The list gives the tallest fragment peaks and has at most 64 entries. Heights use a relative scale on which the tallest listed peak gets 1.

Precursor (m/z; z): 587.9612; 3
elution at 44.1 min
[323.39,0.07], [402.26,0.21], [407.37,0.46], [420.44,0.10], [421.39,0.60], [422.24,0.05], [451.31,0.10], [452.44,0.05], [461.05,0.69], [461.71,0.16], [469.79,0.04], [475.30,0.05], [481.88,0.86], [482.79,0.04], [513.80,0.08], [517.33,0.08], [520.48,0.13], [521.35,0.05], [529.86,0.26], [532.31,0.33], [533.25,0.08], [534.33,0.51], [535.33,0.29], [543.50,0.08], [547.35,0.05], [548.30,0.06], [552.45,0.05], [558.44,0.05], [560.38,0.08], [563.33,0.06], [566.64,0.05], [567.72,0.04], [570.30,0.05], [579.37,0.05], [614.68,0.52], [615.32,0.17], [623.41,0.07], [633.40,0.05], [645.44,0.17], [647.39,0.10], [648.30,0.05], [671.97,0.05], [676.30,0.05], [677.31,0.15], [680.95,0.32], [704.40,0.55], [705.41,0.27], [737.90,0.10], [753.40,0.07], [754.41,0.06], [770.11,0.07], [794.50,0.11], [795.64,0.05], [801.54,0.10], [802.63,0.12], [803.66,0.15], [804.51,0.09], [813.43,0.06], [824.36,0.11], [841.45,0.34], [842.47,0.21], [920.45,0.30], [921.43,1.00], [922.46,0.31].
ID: (+304.21)-NDLGHPFC(+57.02)N(+0.98)NLR
Posterior probability: 0.98
Alternatives: none close
Modifications: a TMTpro tag on the N-terminus, carbamidomethylation on C8 and deamidation on N9
Formula: C69[13C]7H117N21[15N]2O23S
Calculated mass: 1760.8589 Da
Error: +1.6 ppm
Share of listed intensity explained: 57%
Bonds covered: 10 of 11
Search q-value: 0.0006
Source protein: Glycogen debranching enzyme (AGL, P35573)
Position in protein: 950-961
Protein's organism: Homo sapiens
Measured neutral mass: 1760.862 Da
Peak labels:
921.43 y7
461.05 y7(2+) or b6-H2O(2+)
421.39 b5(2+)
704.40 b4
614.68 y10(2+)
534.33 b2
841.45 b5
680.95 b9(2+)
922.46 y7 M+1
705.41 b4 M+1
529.86 y8(2+)
842.47 b5 M+1
402.26 y3
677.31 y5
824.36 y6
794.50 b11(2+)
737.90 b10(2+)
647.39 b3
517.33 y4
623.41 b8(2+)
558.44 y9(2+)
648.30 b3 M+1
469.79 b6(2+)

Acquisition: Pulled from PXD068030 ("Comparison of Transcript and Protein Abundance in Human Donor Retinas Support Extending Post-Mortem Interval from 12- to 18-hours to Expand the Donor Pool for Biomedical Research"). This one is from Homo sapiens. Experimental condition: material: retina (macular punch inferior to fovea); mixed in multiplex: post-mortem interval 12 h and 18 h, 7 donors; fraction: high pH fraction 21% acetonitrile. enzyme=trypsin. Instrument: Orbitrap Eclipse; fragmentation: CID. Fragment tolerance: 0.5 m/z.